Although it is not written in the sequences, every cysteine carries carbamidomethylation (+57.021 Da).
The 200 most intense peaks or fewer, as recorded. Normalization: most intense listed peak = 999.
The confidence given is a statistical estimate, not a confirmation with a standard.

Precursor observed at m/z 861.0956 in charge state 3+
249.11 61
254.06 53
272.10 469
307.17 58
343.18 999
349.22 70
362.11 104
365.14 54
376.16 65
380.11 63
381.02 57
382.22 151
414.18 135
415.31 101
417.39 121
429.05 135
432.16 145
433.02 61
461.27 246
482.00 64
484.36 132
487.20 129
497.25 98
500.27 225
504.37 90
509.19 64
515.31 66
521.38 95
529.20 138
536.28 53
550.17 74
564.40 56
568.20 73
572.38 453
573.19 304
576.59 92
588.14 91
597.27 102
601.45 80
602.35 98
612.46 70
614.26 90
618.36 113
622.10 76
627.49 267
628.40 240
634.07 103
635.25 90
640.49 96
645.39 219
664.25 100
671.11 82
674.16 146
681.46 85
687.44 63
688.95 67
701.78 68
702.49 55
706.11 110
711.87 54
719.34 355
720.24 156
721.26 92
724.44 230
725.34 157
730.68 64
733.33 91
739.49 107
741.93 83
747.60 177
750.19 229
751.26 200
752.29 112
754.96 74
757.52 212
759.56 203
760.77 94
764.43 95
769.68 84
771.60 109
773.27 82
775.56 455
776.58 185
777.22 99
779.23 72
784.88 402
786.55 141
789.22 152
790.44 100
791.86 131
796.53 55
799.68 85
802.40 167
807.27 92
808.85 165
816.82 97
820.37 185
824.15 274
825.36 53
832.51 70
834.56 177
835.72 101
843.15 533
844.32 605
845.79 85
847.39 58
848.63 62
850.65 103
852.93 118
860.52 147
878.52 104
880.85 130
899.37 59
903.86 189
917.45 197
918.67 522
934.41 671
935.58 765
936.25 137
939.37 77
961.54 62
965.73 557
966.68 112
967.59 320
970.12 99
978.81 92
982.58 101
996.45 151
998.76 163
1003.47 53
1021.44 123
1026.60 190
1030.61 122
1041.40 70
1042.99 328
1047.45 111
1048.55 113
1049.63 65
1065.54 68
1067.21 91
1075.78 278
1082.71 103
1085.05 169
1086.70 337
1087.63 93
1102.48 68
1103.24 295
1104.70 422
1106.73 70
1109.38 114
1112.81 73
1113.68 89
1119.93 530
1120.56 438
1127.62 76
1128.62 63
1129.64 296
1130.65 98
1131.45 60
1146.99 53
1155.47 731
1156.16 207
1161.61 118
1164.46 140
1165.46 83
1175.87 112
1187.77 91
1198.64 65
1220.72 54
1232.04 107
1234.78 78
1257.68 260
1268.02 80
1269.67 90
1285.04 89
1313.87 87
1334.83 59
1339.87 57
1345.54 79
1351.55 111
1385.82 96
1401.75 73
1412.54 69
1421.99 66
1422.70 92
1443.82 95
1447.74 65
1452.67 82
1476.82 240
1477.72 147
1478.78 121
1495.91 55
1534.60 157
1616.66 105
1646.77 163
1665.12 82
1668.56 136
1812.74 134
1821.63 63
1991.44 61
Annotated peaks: y2 +PR at 272.10; y3 +A at 343.18; y4 +A at 414.18; y5 +T at 515.31; y6 +G at 572.38; y7 +M(ox) at 719.34; y8 +T at 820.37; y9 +N at 934.41; y10 +I at 1047.45; y11 +G at 1104.70; y14 +GQY at 1452.67; b5 at 627.49; b6 +P at 724.44; b8 +QL at 965.73; b11 +YGQ at 1313.87; b12 +Y at 1476.82; b14 +GI at 1646.77; b14^2 at 824.15; b20^2 at 1119.93; b21^2 +A at 1155.47; y8-18 at 802.40; y9-17 at 917.45; b3-18 at 382.22; y7 isotope at 720.24; b8 isotope at 966.68; b12 isotope at 1477.72
Plausible peptides:
* HVYVQPQLYGQYGINTM(ox)GTAAPR picked at isotope +1 95%
Mods: oxidation on M17 | Molecular formula: C115H174N32O34S | Monoisotopic mass: 2579.2591 Da | Intensity explained: 26% | Protein match: Sfi1 spindle body domain-containing protein (CHLRE_04g215800v5, A0A2K3DTQ9) | Protein positions: 1960-1982 | Organism: Chlamydomonas reinhardtii | Neutral mass: 2580.265 Da (M+1 peak) | Order not shown by the fragments: H1-Q5, Q7-L8, G10-Q11, P22-R23

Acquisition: The analysed material came from Chlamydomonas reinhardtii. The digestion used trypsin. How were the spectra acquired? On LTQ Orbitrap, using CID. Fragment m/z values are accurate only to about 0.5.